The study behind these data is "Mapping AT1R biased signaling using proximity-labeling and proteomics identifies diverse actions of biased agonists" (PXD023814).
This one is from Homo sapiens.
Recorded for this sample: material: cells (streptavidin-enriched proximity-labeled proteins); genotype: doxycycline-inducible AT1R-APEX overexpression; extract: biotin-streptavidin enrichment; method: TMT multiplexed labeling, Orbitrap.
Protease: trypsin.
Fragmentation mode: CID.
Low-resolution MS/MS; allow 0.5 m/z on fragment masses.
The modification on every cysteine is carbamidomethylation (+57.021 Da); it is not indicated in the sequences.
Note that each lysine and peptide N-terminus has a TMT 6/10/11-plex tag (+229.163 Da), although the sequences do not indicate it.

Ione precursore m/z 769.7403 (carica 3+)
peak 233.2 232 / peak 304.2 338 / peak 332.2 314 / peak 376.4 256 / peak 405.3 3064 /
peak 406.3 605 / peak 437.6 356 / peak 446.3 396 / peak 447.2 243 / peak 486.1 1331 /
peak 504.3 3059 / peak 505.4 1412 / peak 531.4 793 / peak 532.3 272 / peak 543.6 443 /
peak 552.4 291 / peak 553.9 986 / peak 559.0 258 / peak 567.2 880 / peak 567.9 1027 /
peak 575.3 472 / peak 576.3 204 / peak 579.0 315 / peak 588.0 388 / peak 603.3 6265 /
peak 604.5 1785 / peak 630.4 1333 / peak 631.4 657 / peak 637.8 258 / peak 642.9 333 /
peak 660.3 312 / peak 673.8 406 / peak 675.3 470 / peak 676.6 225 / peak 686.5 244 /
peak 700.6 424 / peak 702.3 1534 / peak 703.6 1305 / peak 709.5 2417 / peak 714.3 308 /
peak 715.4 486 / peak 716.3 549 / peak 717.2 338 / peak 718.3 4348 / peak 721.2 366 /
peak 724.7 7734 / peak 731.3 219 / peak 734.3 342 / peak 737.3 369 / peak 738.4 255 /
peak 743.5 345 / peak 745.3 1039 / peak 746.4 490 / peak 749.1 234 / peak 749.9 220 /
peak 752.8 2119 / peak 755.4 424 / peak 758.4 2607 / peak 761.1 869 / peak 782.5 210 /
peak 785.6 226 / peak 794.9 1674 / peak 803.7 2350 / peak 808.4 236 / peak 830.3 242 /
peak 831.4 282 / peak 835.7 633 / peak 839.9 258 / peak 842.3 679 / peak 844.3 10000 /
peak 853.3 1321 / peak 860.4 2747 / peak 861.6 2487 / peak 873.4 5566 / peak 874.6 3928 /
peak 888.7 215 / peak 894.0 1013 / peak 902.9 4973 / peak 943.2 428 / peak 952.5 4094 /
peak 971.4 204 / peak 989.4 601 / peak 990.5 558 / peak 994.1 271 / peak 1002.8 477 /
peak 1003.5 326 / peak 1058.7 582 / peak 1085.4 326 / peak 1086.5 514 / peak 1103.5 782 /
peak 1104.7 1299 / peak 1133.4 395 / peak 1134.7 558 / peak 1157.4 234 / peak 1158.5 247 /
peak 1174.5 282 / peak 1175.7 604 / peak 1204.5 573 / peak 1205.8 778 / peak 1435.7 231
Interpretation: STLVDQPYANEGTVVVTER (0.99)
Mods: only the fixed ones
Chemical formula: C97[13C]4H164N25[15N]O35
Monoisotopic mass: 2306.1957 Da
Mass error: +1.5 ppm
Bond coverage: 14 of 18
Specificity: one end was not made by the enzyme
Marked peaks: y2 304.2 | y3 405.3 | y3 iso1 406.3 | y4 504.3 | b3 531.4 | b3 iso1 532.3 | y10++ 552.4 | b8++ 567.2 | y5 603.3 | b4 630.4 | b4 iso1 631.4 | y6 702.3 | y13++ 718.3 | b11++ 724.7 | b5 745.3 | b5 iso1 746.4 | b12++ 752.8 | b13-H2O++ or b13-NH3++ 794.9 | b13++ 803.7 | b14++ 853.3 | y8 860.4 | b6 873.4 | b15++ 902.9 | b16++ or b7-H2O 952.5 | y9 989.4 | y10 1103.5 | b8 1133.4 | y11 1174.5 | b9 1204.5